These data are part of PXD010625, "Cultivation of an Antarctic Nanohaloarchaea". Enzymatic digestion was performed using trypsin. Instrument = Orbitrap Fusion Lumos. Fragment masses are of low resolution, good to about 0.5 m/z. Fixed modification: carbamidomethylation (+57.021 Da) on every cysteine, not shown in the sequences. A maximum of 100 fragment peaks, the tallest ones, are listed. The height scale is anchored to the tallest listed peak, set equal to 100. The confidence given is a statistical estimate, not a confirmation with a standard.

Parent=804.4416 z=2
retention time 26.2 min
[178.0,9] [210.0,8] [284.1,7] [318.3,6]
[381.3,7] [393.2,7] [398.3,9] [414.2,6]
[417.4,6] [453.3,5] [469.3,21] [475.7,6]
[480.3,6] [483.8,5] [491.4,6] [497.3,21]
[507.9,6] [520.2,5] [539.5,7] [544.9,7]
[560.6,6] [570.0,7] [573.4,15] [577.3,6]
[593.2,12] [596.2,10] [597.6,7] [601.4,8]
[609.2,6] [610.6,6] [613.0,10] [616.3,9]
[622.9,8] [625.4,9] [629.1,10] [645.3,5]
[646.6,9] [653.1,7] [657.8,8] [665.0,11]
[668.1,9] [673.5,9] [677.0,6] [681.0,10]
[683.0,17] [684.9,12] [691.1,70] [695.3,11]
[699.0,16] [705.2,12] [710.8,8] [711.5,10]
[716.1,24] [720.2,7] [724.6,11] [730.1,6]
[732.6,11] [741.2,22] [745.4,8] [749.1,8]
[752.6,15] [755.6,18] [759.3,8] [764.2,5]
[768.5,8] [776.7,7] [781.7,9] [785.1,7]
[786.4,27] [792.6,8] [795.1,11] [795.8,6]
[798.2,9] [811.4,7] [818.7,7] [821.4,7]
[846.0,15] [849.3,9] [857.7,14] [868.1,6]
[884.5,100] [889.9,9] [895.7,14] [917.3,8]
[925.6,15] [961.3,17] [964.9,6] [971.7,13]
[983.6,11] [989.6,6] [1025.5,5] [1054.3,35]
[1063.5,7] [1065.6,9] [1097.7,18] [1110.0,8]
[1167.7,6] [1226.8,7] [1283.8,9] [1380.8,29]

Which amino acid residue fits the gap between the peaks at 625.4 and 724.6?
Observed difference: 99.2. Matching residue: valine (V). Residue mass: 99.1.

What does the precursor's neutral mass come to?
Result 1606.869 Da; calc: (m/z − 1.00728) × 2.

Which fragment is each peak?
y4 = 318.3, y5 = 417.4, y7 = 573.4, y10 = 884.5, y11 = 983.6, y12 = 1097.7, y13 = 1226.8, y14 = 1283.8, y15 = 1380.8, y15^2 = 691.1, b6 = 625.4, b7 = 724.6, b8 = 821.4

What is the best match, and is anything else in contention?
VKPGENVPVDGVVGGGK
P(correct): 0.99
Also possible: none

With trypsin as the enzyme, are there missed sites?
It has none.